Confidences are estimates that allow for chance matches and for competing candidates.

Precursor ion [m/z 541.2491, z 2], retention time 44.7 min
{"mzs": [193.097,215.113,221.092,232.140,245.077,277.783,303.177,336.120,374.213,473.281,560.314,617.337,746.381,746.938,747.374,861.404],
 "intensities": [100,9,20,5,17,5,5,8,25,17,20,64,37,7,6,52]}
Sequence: GYDEGSVAAGR
Match confidence: 0.99
Chemical formula: C44H68N14O18
Calculated mass: 1080.4836 Da
Explained intensity: 95%
Bonds covered: 8 of 10
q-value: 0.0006
Ion assignments:
- 193.097: a2
- 617.337: y7
- 861.404: y9
- 746.381: y8
- 374.213: y4
- 221.092: b2
- 560.314: y6
- 473.281: y5
- 245.077: int DE
- 215.113: y2-NH3
- 336.120: b3
- 303.177: y3
- 232.140: y2

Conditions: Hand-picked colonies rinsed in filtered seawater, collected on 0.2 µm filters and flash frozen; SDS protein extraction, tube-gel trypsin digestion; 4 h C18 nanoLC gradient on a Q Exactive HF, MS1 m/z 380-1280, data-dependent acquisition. Recorded for this sample: organism: Trichodesmium; material: colonies of mixed morphology; setting: open ocean surface, subtropical Atlantic; extract: SDS protein extract, tryptic digest. Protein cleavage by trypsin. The mass spectrometer was Q Exactive HF.